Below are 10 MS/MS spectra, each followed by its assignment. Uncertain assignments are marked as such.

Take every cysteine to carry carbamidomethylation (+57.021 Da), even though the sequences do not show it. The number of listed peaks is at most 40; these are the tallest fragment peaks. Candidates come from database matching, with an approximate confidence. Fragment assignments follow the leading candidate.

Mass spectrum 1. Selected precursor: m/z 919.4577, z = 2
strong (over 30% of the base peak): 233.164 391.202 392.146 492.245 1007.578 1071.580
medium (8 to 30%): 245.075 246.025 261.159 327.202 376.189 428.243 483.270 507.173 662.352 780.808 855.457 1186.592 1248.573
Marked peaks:
391.20,y3 +PM[+15.9949]K
492.25,y4 +T
662.35,y6 +GI
1071.58,y10
1186.59,y11 +D
261.16,b2 +IF
376.19,b3 +D
327.20,y3-CH4SO
1007.58,y10-CH4SO
233.16,a2
245.08,internal DE
392.15,internal FDE
507.17,internal DEFD
Possible peptides:
1. IFDEFDPQALGITPM[+15.9949]K, probability 90%
Monoisotopic mass: 1836.8968 Da | Precursor error: +2.2 ppm | From protein: Sulfate adenylyltransferase (sat, B1XLP7) | Order taken from the database: I1-F2, E4-F5, P7-L10, G11-I12, P14-K16

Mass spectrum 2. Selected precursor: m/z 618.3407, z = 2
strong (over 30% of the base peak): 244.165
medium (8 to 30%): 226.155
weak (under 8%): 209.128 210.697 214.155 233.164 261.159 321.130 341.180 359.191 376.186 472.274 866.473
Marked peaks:
866.47,y7
214.16,a2
Possible peptides:
1. QIQTYVISQR, probability 60%

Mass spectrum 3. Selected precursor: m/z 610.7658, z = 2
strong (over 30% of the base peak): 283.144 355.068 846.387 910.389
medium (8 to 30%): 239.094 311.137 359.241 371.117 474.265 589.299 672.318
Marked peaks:
359.24,y3 +ALR
474.27,y4 +D
589.30,y5 +D
910.39,y8 +SSM[+15.9949]
311.14,b2 +YF
846.39,y8-CH4SO
283.14,a2
Possible peptides:
1. YFSSM[+15.9949]DDALR, probability 90%
Monoisotopic mass: 1219.5179 Da | Precursor error: -0.7 ppm | From protein: DNA-directed RNA polymerase subunit gamma (rpoC1, Q55085) | Order taken from the database: Y1-F2, S3-M5, A8-R10

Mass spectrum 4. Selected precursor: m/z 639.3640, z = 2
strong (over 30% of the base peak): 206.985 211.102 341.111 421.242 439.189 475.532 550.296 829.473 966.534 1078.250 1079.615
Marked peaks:
829.47,y9
966.53,y10 +H
1079.62,y11 +L
Possible peptides:
1. TPLHDLAIAAGAK, probability 90%
Monoisotopic mass: 1276.7139 Da | Precursor error: -0.4 ppm | From protein: Aminomethyltransferase (gcvT, B1XP99) | Order taken from the database: T1-P2, D5-K13

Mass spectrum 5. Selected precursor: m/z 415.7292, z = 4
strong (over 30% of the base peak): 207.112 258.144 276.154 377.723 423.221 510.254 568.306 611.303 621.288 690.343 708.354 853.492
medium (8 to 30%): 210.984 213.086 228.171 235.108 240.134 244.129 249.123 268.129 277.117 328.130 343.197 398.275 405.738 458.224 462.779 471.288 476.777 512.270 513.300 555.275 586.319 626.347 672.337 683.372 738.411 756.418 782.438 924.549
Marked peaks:
276.15,y2 +EK
423.22,y3 +F
510.25,y4 +S
611.30,y5 +T
708.35,y6 +P
398.28,b4
513.30,b5 +D
756.42,b7 +KD
476.78,b9++ +PV
258.14,y2-H2O
690.34,y6-H2O
672.34,y12-H2O++
738.41,b7-H2O
207.11,internal SF-CO
213.09,internal DP
228.17,internal VK
235.11,internal SF
244.13,internal DK
249.12,internal FE-CO
277.12,internal FE
343.20,internal KVD
458.22,internal VDKD
471.29,internal KVDK
Possible peptides:
1. AVKVDKDPVPTSFEK, probability 99%
Monoisotopic mass: 1658.8879 Da | Precursor error: -0.1 ppm | From protein: Photosystem I P700 chlorophyll a apoprotein A1 (psaA, P17154) | Order taken from the database: A1-V4, K6-D7, P8-V9, E14-K15

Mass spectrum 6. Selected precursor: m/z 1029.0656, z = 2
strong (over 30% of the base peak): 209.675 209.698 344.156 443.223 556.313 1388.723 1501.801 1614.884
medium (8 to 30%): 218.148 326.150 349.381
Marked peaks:
218.15,y2 +AK
1388.72,y14
1501.80,y15 +I
1614.88,y16 +I
344.16,b3 +NTQ
443.22,b4 +V
556.31,b5 +I
326.15,b3-H2O
Possible peptides:
1. NTQVIISGIDKEVVGNTAAK, probability 90%
Monoisotopic mass: 2056.1164 Da | Precursor error: +0.1 ppm | From protein: Large ribosomal subunit protein uL6 (rplF, B1XJJ3) | Order taken from the database: N1-Q3, S7-A18, A19-K20

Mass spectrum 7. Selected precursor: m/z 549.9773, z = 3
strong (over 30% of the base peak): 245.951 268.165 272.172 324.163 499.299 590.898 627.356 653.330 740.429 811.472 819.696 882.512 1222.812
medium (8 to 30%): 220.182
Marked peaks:
272.17,y2 +PR
499.30,y4 +QV
627.36,y5 +Q
740.43,y6 +L
811.47,y7 +A
882.51,y8 +A
653.33,b7
268.17,internal PAV
Possible peptides:
1. GVNDPAVLAALQQVPR, probability 90%
Monoisotopic mass: 1646.9104 Da | Precursor error: -0.2 ppm | From protein: Protein-L-isoaspartate O-methyltransferase (pcm, B1XQE1) | Order taken from the database: G1-V7, Q13-V14, P15-R16

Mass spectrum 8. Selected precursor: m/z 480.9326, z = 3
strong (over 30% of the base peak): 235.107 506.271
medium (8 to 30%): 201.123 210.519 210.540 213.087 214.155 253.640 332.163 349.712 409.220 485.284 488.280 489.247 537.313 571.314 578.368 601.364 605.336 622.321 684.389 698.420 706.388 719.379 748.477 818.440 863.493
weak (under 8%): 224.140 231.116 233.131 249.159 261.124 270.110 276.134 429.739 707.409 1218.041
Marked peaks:
409.22,y3 +YAR
506.27,y4 +P
253.64,y4++
605.34,y5 +V
706.39,y6 +T
622.32,b6
489.25,y4-NH3
818.44,b8-H2O
332.16,internal PYA
Possible peptides:
1. KSGTTFITVPYAR, probability 90%
Monoisotopic mass: 1439.7773 Da | Precursor error: -0.9 ppm | From protein: Ferredoxin--NADP reductase (petH, P31973) | Order taken from the database: K1-F6, Y11-R13

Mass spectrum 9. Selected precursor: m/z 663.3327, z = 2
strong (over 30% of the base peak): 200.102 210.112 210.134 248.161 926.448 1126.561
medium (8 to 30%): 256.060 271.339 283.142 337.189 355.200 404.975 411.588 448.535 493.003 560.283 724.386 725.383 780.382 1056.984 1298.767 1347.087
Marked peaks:
248.16,y2 +TK
724.39,y6
926.45,y8 +SD
1126.56,y10 +TV
200.10,b2 +QA
560.28,y5-NH3
283.14,b3-H2O
Possible peptides:
1. QATVSDFSEITK, probability 90%
Monoisotopic mass: 1324.6511 Da | Precursor error: -0.2 ppm | From protein: Large ribosomal subunit protein uL2 (rplB, B1XJT6) | Order taken from the database: Q1-A2, T3-V4, S5-D6, F7-I10, T11-K12

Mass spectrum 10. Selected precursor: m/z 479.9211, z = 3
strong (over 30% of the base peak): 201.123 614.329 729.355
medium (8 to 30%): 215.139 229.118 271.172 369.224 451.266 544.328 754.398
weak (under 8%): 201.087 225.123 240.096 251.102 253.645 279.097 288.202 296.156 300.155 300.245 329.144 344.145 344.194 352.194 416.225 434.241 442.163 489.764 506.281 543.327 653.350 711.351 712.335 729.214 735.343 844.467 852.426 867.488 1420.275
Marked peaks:
369.22,y3 +PPR
506.28,y4 +H
253.65,y4++
653.35,y5 +F
754.40,y6 +T
867.49,y7 +I
434.24,y7++
352.19,y3-NH3
489.76,y8-NH3++
225.12,b2-H2O
296.16,b3-H2O
215.14,a2
Possible peptides:
1. EIAEQITFHPPR, probability 90%
Monoisotopic mass: 1436.7412 Da | Precursor error: +0.2 ppm | From protein: Polyketide synthase (SYNPCC7002_A1173, A0ACD6B8F3) | Order taken from the database: E1-Q5, P10-R12

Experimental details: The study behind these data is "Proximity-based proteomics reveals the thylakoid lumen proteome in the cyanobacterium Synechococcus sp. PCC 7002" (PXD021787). Species in the dataset: Synechococcus sp. and Picosynechococcus sp. PCC 7002. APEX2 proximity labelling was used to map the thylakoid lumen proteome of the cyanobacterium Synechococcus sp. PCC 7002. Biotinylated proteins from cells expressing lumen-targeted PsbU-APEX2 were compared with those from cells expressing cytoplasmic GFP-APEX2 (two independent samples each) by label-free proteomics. Proteins were cut into peptides with trypsin. MS instrument: Q Exactive HF-X. Fragment peaks have been charge-reduced to 1+ wherever their charge could be determined.